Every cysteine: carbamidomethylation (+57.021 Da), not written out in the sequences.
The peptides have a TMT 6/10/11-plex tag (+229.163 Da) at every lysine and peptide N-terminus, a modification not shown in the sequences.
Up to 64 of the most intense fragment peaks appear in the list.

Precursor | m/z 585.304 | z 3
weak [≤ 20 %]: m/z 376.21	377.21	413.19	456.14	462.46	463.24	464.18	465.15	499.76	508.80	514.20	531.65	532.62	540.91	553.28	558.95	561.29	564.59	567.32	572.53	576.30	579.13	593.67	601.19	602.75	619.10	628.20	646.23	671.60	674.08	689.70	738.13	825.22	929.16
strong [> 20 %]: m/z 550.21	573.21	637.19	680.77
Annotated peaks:
  376.21 y(1) +K
  463.24 y(2) +S
  550.21 y(3) +S
  637.19 y(4) +S
  540.91 y(9)²⁺
  576.30 y(10)²⁺ +A
  674.08 b(5)
  508.80 b(9)²⁺
  602.75 b(11)²⁺ +TS
  689.70 b(13)²⁺ +SS
  567.32 y(10)-H2O²⁺
  456.14 b(8)-H2O²⁺
  593.67 b(11)-H2O²⁺
  680.77 b(13)-H2O²⁺
  377.21 y(1) M+1
  464.18 y(2) M+1
ID: SDGNAPSASTSSSK, probability 99%
Formula: C65[13C]8H122N18[15N]2O29 | Calculated monoisotopic mass: 1752.8896 Da | Explained intensity: 53% | Backbone bonds with an ion: 7 of 13 | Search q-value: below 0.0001

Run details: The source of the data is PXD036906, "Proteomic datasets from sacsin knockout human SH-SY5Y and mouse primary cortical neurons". Sample from Mus musculus. The proteins underwent trypsin digestion. Fragmentation was carried out by CID. Fragment m/z values are accurate only to about 0.5.